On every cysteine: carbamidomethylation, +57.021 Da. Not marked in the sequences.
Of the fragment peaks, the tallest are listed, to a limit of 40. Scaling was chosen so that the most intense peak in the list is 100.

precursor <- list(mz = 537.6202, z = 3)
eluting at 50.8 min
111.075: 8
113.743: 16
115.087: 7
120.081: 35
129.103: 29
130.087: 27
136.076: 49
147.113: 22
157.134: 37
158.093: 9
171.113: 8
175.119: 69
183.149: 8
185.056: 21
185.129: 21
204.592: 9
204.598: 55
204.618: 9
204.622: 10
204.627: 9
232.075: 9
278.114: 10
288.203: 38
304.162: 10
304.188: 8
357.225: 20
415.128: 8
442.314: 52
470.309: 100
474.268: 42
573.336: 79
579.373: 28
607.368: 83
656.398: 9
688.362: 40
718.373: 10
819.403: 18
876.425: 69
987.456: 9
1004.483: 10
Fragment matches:
158.093  y1-NH3
171.113  internal GL
175.119  y1
304.162  y2
304.188  b5(2+)
357.225  b3
442.314  a4
470.309  b4
474.268  y4
573.336  y5
579.373  a5
607.368  b5
688.362  y6
819.403  y7
876.425  y8
987.456  y9-NH3
1004.483  y9
Match: RLSIHQGMDVGLER, 0.99
Elemental formula: C67H115N23O21S; Monoisotopic mass: 1609.8359 Da; Precursor mass error: +1.8 ppm; Backbone bonds with an ion: 10 of 13; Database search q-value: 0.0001; Neutral mass: 1609.839 Da; Order not shown by the fragments: R1-S3, G11-L12

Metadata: The protease here was trypsin. Measured on Q Exactive.